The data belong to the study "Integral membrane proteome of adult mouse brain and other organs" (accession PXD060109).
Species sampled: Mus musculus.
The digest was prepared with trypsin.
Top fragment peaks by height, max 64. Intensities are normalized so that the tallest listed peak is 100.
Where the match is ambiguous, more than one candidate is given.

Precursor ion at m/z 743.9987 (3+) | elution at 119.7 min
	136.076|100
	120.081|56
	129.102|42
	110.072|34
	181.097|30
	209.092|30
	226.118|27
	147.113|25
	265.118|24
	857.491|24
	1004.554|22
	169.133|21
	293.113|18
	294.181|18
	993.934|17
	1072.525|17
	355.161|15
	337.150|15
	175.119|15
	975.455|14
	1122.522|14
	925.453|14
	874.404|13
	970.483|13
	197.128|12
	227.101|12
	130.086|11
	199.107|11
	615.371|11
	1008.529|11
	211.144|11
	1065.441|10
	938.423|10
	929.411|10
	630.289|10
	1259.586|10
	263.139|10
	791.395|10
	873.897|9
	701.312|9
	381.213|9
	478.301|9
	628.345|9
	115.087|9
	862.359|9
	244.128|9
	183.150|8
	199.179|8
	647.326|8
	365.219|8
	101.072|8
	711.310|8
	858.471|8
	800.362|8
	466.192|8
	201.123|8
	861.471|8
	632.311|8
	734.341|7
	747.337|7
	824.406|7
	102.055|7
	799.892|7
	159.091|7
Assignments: 147.113: y(1) +K; 294.181: y(2) +F; 381.213: y(3) +S; 632.311: y(5) +NH; 747.337: y(6) +D; 862.359: y(7) +D; 975.455: y(8) +L; 1122.522: y(9) +F; 1259.586: y(10) +H; 630.289: y(10)(2+); 800.362: y(13)(2+) +NPE; 873.897: y(14)(2+) +F; 938.423: y(15)(2+) +E; 227.101: b(2) +[Formyl]-TP; 355.161: b(3) +Q; 129.102: y(1)-H2O; 130.086: y(1)-NH3; 734.341: y(12)-H2O(2+); 929.411: y(15)-H2O(2+); 993.934: y(16)-NH3(2+); 209.092: b(2)-H2O; 337.150: b(3)-H2O; 466.192: b(4)-H2O; 102.055: a(1); 199.107: a(2); 101.072: immonium Q; 110.072: immonium H; 120.081: immonium F; 874.404: y(14)(2+) 13C
Proposed peptide: [Formyl]-TPQEFNPEHFLDDNHSFK
Confidence in the match: 80%
Other possibilities: something else, 20%
Neutral mass: 2228.974 Da